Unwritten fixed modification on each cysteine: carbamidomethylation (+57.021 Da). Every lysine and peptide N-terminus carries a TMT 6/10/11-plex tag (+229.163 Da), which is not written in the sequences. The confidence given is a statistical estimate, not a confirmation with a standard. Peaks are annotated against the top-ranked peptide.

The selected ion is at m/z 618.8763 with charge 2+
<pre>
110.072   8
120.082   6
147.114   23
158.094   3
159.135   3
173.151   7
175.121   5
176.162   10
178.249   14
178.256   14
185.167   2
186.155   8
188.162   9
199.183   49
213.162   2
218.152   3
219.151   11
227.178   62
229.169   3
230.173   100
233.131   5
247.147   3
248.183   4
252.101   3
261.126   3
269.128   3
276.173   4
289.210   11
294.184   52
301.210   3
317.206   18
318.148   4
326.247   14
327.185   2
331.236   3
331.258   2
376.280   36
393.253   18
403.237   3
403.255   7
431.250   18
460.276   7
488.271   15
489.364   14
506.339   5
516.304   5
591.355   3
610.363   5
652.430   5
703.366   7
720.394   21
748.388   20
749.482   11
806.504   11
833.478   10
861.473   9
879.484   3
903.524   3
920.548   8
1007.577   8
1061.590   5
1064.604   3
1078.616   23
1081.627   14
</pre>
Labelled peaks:
376.280  y1
489.364  y2
652.430  y3
749.482  y4
806.504  y5
920.548  y6
317.206  b1
431.250  b2
488.271  b3
748.388  b5
861.473  b6
903.524  y6-NH3
289.210  a1
403.255  a2
460.276  a3
720.394  a5
833.478  a6
610.363  precursor-NH3^2
269.128  int NGP
318.148  int GPY
230.173  intact tag
Assignment: SNGPYIK (near certain)
Calculated monoisotopic mass: 1235.7280 Da
Mass error: +8.1 ppm
Explained intensity: 43%
Backbone bonds with an ion: 6 of 6
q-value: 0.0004
Protein match: PAS modulated sigma54 specific transcriptional regulator, Fis family (Dhaf_2866, B8FXH0)
Protein's organism: Desulfitobacterium hafniense
Observed mass: 1235.738 Da

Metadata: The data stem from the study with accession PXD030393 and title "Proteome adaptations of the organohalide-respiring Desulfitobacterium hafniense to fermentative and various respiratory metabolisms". Derived from Desulfitobacterium hafniense DCB-2. The sample: strain: DCB-2; material: cells; extract: OFF-Gel peptide fraction; fraction: 12. The sample was digested using trypsin. Setup: Orbitrap Fusion Lumos, HCD.